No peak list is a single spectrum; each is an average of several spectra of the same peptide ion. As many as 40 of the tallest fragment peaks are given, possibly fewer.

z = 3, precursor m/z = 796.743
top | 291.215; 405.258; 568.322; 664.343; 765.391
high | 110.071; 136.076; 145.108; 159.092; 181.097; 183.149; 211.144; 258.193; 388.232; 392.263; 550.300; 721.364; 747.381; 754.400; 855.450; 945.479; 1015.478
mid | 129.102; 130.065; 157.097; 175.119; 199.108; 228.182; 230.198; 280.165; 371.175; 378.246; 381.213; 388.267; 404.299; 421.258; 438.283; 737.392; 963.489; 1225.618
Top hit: (+144.10)-IYENTPTLSPLC(+57.02)TWYNK(+144.10)
Match confidence: 99%
Other contenders: none found
Theoretical neutral mass: 2387.2075 Da
Explained intensity: 83%
Backbone bonds with an ion: 13 of 16
Order not fixed by the main ion series: P6-T7, L8-S9, P10-L11
Labelled peaks:
  568.322 y3+
  291.215 y1+
  664.343 b4+
  405.258 y2+
  765.391 b5+
  550.300 b3+
  145.108 whole tag
  388.232 y2-NH3+
  747.381 b5-H2O+
  754.400 y4+
  183.149 int. PL-CO
  136.076 Imm-Y
  855.450 y5+
  211.144 int. PL
  945.479 b7-H2O+
  1015.478 y6+
  258.193 b1+
  181.097 int. TP-H2O
  159.092 Imm-W
  199.108 int. TP
  371.175 int. PLC(+57.02)
  737.392 a5+
  963.489 b7+
  421.258 b2+
  1225.618 y8+
  230.198 a1+

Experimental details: The sample was obtained from Plasmodium falciparum. Dissociation method: HCD.